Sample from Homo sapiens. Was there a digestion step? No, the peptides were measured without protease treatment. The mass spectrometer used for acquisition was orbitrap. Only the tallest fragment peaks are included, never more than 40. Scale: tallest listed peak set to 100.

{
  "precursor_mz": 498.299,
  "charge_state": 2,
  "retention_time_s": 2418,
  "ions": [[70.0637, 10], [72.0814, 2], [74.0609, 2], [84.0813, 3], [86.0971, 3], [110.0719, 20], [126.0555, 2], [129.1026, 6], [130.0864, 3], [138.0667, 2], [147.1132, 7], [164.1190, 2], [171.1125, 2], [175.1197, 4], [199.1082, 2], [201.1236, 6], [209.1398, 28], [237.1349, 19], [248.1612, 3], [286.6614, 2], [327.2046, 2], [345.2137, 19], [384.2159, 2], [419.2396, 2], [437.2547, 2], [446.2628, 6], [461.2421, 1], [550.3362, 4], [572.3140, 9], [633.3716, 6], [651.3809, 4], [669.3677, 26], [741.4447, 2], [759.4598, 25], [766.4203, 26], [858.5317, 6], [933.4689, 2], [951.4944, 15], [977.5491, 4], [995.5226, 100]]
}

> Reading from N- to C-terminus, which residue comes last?
Lysine, written K.

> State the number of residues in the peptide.
9 residues long.

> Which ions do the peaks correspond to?
immonium P (70.0637); immonium V (72.0814); immonium T (74.0609); immonium K-NH3 (84.0813); immonium L/I (86.0971); immonium H (110.0719); y1-H2O (129.1026); y1-NH3 (130.0864); y1 (147.1132); TP-CO internal (171.1125); TP internal (199.1082); SL internal (201.1236); a2 (209.1398); b2 (237.1349); y2 (248.1612); y3-H2O (327.2046); y3 (345.2137); b4-H2O (419.2396); b4 (437.2547); y4 (446.2628); b5 (550.3362); b6-H2O (633.3716); b6 (651.3809); y7 (759.4598); y8 (858.5317)

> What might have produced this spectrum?
HVSLITPTK (0.99)

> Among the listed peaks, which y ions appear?
y1, y2, y3, y4, y7 and y8.

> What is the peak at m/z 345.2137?
The peak at m/z 345.2137 is y3: the last 3 residues (PTK), charge 1+.

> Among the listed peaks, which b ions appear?
b2, b4, b5 and b6.

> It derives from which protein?
AN1-type zinc finger protein 3 (ZFAND3, Q9H8U3), residues 107 to 115.